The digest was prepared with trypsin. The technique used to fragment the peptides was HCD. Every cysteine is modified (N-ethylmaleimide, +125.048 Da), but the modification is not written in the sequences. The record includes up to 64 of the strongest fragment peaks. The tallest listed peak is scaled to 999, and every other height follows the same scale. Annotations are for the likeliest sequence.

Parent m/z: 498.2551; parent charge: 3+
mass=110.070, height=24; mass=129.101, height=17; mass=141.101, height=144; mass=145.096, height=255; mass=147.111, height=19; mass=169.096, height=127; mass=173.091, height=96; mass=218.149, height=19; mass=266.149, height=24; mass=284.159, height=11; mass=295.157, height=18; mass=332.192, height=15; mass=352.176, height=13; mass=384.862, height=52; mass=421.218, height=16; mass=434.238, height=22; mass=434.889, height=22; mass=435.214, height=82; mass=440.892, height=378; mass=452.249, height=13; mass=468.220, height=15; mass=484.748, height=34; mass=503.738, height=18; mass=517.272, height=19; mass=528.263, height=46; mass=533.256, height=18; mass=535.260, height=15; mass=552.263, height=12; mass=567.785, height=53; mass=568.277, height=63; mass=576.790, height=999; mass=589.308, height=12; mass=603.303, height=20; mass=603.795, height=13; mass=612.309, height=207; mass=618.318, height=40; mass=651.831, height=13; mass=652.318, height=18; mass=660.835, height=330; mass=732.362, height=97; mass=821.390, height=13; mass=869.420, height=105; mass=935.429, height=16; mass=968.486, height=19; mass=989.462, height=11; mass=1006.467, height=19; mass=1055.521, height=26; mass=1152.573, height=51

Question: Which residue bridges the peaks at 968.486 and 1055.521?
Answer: The observed gap, 87.035, agrees with the residue mass of serine (S), 87.032.

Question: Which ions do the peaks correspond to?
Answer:
  147.111 y(1) +K
  218.149 y(2) +A
  332.192 y(3) +N
  517.272 y(5) +NA
  618.318 y(6) +T
  732.362 y(7) +N
  869.420 y(8) +H
  435.214 y(8)++
  968.486 y(9) +V
  484.748 y(9)++
  1055.521 y(10) +S
  528.263 y(10)++
  1152.573 y(11) +P
  576.790 y(11)++
  612.309 y(12)++ +A
  660.835 y(13)++ +P
  440.892 y(13)+++
  173.091 b(2) +TA
  129.101 y(1)-H2O
  567.785 y(11)-H2O++
  568.277 y(11)-NH3++
  603.303 y(12)-H2O++
  603.795 y(12)-NH3++
  651.831 y(13)-H2O++
  652.318 y(13)-NH3++
  145.096 a(2)
  141.101 int(AP-CO)
  169.096 int(AP)
  266.149 int(PAP)
  284.159 int(PSV)
  421.218 int(PSVH)
  452.249 int(PAPSV)
  535.260 int(PSVHN)
  589.308 int(PAPSVH)
  110.070 immonium H

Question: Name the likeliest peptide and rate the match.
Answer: TAPAPSVHNTNANAK, 99%